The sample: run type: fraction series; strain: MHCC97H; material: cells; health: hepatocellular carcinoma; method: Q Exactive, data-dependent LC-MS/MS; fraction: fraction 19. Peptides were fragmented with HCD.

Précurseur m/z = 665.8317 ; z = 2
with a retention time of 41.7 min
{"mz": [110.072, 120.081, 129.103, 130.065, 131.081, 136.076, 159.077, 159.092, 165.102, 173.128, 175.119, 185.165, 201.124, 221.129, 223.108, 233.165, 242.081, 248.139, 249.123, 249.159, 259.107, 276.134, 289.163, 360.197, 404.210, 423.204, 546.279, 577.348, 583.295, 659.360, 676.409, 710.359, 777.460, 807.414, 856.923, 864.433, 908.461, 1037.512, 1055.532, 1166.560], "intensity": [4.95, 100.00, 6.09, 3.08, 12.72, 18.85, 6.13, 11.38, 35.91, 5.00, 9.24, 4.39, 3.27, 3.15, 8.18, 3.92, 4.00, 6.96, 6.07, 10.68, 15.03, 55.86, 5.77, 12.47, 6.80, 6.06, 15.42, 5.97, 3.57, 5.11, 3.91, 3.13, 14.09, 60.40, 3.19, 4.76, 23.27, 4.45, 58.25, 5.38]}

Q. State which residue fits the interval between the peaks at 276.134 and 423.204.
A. The peaks are 147.070 apart, matching phenylalanine (F) with residue mass 147.068.

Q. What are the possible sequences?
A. FQFTPYSWVR (very strong, 99%)

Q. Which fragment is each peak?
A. 120.081 -> imm. F, 136.076 -> imm. Y, 159.092 -> imm. W, 175.119 -> y1, 221.129 -> int FT-CO, 248.139 -> a2, 249.123 -> int FT, 259.107 -> b2-NH3, 276.134 -> b2, 404.210 -> y6^2, 423.204 -> b3, 583.295 -> y9-H2O^2, 710.359 -> y5, 807.414 -> y6, 908.461 -> y7, 1037.512 -> y8-H2O, 1055.532 -> y8, 1166.560 -> y9-NH3